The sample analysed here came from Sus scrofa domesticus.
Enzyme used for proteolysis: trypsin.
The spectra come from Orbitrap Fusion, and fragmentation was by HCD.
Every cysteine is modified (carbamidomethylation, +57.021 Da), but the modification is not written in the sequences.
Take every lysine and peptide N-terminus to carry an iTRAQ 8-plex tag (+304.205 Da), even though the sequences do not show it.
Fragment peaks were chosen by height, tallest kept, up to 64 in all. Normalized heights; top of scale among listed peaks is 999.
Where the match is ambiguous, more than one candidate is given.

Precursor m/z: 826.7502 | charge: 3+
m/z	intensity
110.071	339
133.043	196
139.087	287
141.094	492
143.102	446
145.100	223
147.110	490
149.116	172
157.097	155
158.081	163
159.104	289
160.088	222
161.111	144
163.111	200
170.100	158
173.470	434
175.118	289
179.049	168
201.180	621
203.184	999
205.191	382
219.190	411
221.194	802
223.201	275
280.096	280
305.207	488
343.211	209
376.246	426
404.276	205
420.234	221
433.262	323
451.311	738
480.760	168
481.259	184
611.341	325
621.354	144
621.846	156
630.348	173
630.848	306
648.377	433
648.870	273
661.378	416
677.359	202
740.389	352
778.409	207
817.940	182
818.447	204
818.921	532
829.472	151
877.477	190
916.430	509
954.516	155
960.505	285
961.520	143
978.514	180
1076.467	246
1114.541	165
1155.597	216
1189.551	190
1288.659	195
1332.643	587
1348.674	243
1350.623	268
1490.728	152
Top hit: AGPM[+15.9949]TVTVGETCTLECK
Reliability: 0.99
Modified residues: oxidation on M4; Chemical formula: C89[13C]14H176N26[15N]2O35S3; Calculated monoisotopic mass: 2477.2425 Da; Error: -5.6 ppm
Ion assignments: 133.043 is Imm-C(cam), 305.207 is tag ion, 376.246 is b1+, 433.262 is b2+, 451.311 is y1+, 611.341 is y2+, 677.359 is b4+, 740.389 is y3+, 778.409 is b5+, 877.477 is b6+, 954.516 is y5+, 960.505 is b7-H2O+, 978.514 is b7+, 1114.541 is y6+